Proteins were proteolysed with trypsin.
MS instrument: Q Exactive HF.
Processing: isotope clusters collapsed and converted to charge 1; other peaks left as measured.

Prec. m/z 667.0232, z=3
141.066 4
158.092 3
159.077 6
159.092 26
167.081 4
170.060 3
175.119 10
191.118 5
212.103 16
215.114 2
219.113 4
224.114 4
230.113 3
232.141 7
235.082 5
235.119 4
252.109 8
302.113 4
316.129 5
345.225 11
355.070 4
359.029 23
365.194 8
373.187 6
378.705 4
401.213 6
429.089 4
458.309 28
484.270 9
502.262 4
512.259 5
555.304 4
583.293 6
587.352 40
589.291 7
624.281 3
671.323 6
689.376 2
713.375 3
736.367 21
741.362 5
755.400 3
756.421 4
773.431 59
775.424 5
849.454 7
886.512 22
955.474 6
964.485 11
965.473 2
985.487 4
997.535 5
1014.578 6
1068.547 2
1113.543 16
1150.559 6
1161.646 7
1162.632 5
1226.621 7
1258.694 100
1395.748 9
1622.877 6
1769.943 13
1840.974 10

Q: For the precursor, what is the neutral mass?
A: That works out to 1998.048 Da: (m/z − 1.00728) × 3.

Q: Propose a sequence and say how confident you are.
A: ASAFLNHPFQIWEIIGR
Probability correct: 0.99

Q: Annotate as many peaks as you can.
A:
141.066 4 b2-H2O
158.092 3 y1-NH3
159.077 6 b2
159.092 26 immonium W
167.081 4 unknown
170.060 3 unknown
175.119 10 y1
191.118 5 int AF-CO
212.103 16 b3-H2O
215.114 2 y2-NH3
219.113 4 int AF
224.114 4 int NH-CO
230.113 3 b3
232.141 7 y2
235.082 5 unknown
235.119 4 int HP
252.109 8 int NH
302.113 4 unknown
316.129 5 int WE
345.225 11 y3
355.070 4 unknown
359.029 23 unknown
365.194 8 int LNH
373.187 6 int PFQ
378.705 4 y6-NH3^2+
401.213 6 unknown
429.089 4 unknown
458.309 28 y4
484.270 9 unknown
502.262 4 unknown
512.259 5 int FLNH
555.304 4 unknown
583.293 6 unknown
587.352 40 y5
589.291 7 unknown
624.281 3 unknown
671.323 6 unknown
689.376 2 y11-H2O^2+
713.375 3 a7
736.367 21 unknown
741.362 5 b7
755.400 3 y12^2+
756.421 4 unknown
773.431 59 y6
775.424 5 unknown
849.454 7 unknown
886.512 22 y7
955.474 6 unknown
964.485 11 unknown
965.473 2 unknown
985.487 4 b9
997.535 5 y8-NH3
1014.578 6 y8
1068.547 2 unknown
1113.543 16 b10
1150.559 6 unknown
1161.646 7 y9
1162.632 5 unknown
1226.621 7 b11
1258.694 100 y10
1395.748 9 y11
1622.877 6 y13
1769.943 13 y14
1840.974 10 y15

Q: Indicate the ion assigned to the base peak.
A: The identity of the m/z 1258.694 peak is y10: the last 10 residues (PFQIWEIIGR), charge 1+.